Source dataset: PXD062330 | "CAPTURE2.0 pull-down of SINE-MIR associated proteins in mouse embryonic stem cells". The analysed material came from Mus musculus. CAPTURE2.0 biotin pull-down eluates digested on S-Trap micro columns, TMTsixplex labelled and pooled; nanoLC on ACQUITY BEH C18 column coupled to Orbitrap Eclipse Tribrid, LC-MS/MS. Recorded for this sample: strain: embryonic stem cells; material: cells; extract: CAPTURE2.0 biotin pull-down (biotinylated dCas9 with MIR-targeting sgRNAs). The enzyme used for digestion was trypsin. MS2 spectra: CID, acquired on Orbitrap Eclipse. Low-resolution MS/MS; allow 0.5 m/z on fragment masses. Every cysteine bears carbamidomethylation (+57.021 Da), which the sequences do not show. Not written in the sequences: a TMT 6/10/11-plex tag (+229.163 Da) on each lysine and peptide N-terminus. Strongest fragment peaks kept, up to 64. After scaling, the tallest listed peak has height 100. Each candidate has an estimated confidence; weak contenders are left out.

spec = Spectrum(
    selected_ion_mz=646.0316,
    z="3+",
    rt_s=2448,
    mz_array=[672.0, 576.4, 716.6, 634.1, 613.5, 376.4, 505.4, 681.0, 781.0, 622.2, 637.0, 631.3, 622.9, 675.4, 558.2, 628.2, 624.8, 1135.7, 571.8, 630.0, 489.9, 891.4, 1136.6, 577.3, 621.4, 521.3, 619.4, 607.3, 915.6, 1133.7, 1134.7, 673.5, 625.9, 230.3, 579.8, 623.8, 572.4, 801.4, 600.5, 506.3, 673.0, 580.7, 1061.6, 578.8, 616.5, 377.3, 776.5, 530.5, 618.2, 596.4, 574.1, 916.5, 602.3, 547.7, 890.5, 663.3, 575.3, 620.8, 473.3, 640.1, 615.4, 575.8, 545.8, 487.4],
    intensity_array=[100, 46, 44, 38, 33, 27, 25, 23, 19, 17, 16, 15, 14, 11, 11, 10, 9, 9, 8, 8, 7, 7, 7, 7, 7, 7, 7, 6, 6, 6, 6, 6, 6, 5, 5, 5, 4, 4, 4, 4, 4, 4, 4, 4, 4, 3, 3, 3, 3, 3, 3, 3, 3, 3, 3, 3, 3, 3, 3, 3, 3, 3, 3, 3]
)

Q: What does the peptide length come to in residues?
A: 14 residues long.

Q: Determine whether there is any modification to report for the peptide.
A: No, there is none to report.

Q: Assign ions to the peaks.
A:
* 376.4 = y1
* 377.3 = y1 iso1
* 487.4 = y2-H2O
* 489.9 = y7(2+)
* 505.4 = y2
* 506.3 = y2 iso1
* 530.5 = b8(2+)
* 576.4 = y3
* 577.3 = y3 iso1
* 622.2 = b10-H2O(2+)
* 631.3 = b10(2+)
* 672.0 = b11-H2O(2+)
* 675.4 = y4
* 681.0 = b11(2+)
* 716.6 = b12(2+)
* 776.5 = y5
* 781.0 = b13(2+)

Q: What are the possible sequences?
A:
- TQPMVATTTTVAEK [0.99]

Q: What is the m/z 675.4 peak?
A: Assignment for m/z 675.4: y4, i.e. the last 4 residues (VAEK), charge 1+.

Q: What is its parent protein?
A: Methyl-CpG-binding protein 2 (Mecp2, Q9Z2D6), residues 434 to 447.

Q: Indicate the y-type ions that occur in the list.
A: y1, y2, y3, y4, y5 and y7.

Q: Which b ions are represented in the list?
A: b8, b10, b11, b12 and b13.